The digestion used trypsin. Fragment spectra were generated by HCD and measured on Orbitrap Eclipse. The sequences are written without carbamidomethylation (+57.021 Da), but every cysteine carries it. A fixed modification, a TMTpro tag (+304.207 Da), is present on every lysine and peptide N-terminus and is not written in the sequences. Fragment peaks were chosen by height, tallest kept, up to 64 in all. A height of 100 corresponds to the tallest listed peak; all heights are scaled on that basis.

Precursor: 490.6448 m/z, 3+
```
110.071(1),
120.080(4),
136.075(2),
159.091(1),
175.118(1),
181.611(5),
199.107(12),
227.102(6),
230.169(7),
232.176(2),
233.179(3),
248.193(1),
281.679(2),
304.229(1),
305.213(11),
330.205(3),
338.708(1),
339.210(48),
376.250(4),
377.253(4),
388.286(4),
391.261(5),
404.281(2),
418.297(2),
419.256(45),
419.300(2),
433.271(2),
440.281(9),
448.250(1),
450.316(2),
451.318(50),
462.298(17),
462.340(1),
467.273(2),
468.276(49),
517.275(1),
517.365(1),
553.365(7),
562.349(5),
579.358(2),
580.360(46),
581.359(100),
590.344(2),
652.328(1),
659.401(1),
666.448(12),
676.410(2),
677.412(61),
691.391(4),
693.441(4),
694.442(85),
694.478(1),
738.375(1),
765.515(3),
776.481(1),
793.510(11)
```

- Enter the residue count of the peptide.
  7 residues in total.

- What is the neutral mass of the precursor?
  (m/z − 1.00728) × 3 = 1468.913 Da.

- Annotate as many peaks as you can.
  b2 = 581.359, b3 = 694.442, y3 = 677.412, y1 = 451.318, b1 = 468.276, y3^2+ = 339.210, y2 = 580.360, int. PE-CO = 199.107, a3 = 666.448, b4 = 793.510, intact tag = 305.213, a1 = 440.281, a2 = 553.365, int. PE = 227.102, y2-H2O = 562.349, a4 = 765.515, y3-H2O^2+ = 330.205, imm Y = 136.075, y2-H2O^2+ = 281.679, y3-H2O = 659.401, y4 = 776.481

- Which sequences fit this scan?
    YLLVPEK: almost certain

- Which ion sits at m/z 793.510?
  The peak at m/z 793.510 is b4: the first 4 residues (YLLV), charge 1+.

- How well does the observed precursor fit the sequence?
  The theoretical m/z is 490.6456, which gives an error of -1.7 ppm.

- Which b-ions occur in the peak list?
  b1, b2, b3 and b4.

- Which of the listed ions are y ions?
  y1, y2, y3 and y4.